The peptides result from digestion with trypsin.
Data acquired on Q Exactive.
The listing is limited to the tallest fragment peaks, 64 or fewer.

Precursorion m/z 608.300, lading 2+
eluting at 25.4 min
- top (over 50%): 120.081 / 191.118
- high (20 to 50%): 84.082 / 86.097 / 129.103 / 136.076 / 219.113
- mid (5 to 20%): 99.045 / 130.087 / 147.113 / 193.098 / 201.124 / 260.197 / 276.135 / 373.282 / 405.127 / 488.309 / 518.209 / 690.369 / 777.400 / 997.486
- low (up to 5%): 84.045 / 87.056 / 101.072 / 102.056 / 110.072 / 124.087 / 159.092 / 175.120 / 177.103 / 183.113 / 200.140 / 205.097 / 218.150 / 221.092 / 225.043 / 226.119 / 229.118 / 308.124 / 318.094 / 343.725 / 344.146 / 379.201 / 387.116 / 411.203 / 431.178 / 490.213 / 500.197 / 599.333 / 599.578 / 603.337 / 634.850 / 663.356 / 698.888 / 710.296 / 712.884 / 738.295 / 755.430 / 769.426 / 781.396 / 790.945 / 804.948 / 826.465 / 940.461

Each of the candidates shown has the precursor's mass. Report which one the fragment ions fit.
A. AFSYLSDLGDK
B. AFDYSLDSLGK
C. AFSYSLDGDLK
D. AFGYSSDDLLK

D; AFGYSSDDLLK. Number of matched b and y ions: 3 for A, 3 for B, 4 for C and 11 for D.

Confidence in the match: 0.99
Identified fragments: 120.081 -> imm(F), 191.118 -> a2, 86.097 -> imm(L/I), 136.076 -> imm(Y), 129.103 -> y1-H2O, 219.113 -> b2, 84.082 -> imm(K-NH3), 147.113 -> y1, 997.486 -> y9, 777.400 -> y7, 130.087 -> y1-NH3, 276.135 -> b3, 193.098 -> internal GY-CO, 260.197 -> y2, 405.127 -> internal SSDD, 690.369 -> y6, 201.124 -> internal DL-CO, 373.282 -> y3, 488.309 -> y4, 318.094 -> internal SDD, 205.097 -> internal FG, 940.461 -> y8, 221.092 -> internal GY, 603.337 -> y5, 431.178 -> internal SDDL, 308.124 -> internal GYS, 344.146 -> internal DDL, 229.118 -> internal DL, 177.103 -> internal FG-CO